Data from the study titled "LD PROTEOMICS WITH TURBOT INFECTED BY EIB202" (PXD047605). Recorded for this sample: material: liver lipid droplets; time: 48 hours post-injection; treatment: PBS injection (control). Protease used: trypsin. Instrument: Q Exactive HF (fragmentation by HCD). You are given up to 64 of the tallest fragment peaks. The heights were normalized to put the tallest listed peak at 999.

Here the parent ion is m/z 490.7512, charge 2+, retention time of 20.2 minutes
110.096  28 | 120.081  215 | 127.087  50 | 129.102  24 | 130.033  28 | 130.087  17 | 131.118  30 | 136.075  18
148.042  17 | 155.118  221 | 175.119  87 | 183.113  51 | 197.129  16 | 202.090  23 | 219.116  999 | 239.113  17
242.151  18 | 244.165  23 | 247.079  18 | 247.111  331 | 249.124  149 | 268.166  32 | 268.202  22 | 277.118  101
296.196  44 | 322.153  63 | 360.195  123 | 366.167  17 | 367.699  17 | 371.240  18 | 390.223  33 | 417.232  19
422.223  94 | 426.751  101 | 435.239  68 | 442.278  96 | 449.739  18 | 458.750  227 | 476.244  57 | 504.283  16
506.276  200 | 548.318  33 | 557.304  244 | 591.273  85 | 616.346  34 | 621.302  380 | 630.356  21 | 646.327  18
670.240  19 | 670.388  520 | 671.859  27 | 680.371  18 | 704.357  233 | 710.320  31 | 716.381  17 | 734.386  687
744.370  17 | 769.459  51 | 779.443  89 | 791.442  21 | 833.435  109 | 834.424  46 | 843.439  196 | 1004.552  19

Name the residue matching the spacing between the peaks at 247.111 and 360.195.
The observed gap, 113.084, agrees with the residue mass of leucine or isoleucine (L/I), 113.084.

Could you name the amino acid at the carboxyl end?
Residue: arginine (R).

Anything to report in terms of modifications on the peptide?
Yes. To report: oxidation on M1 and oxidation on M7.

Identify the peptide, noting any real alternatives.
M(+15.99)VLDAIM(+15.99)R, 99%

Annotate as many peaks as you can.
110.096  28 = unknown | 120.081  215 = unknown | 127.087  50 = unknown | 129.102  24 = unknown | 130.033  28 = unknown | 130.087  17 = unknown | 131.118  30 = unknown | 136.075  18 = unknown
148.042  17 = unknown | 155.118  221 = unknown | 175.119  87 = y1 | 183.113  51 = b2-CH4SO | 197.129  16 = unknown | 202.090  23 = unknown | 219.116  999 = a2 | 239.113  17 = unknown
242.151  18 = unknown | 244.165  23 = unknown | 247.079  18 = unknown | 247.111  331 = b2 | 249.124  149 = unknown | 268.166  32 = unknown | 268.202  22 = unknown | 277.118  101 = unknown
296.196  44 = b3-CH4SO | 322.153  63 = y2 | 360.195  123 = b3 | 366.167  17 = unknown | 367.699  17 = y6++ | 371.240  18 = y3-CH4SO | 390.223  33 = unknown | 417.232  19 = y7++
422.223  94 = unknown | 426.751  101 = unknown | 435.239  68 = y3 | 442.278  96 = y4-CH4SO | 449.739  18 = unknown | 458.750  227 = precursor-CH4SO++ | 476.244  57 = unknown | 504.283  16 = unknown
506.276  200 = y4 | 548.318  33 = unknown | 557.304  244 = y5-CH4SO | 591.273  85 = unknown | 616.346  34 = unknown | 621.302  380 = y5 | 630.356  21 = unknown | 646.327  18 = unknown
670.240  19 = unknown | 670.388  520 = y6-CH4SO | 671.859  27 = unknown | 680.371  18 = unknown | 704.357  233 = unknown | 710.320  31 = unknown | 716.381  17 = y6-H2O | 734.386  687 = y6
744.370  17 = unknown | 769.459  51 = y7-CH4SO | 779.443  89 = unknown | 791.442  21 = unknown | 833.435  109 = unknown | 834.424  46 = unknown | 843.439  196 = unknown | 1004.552  19 = unknown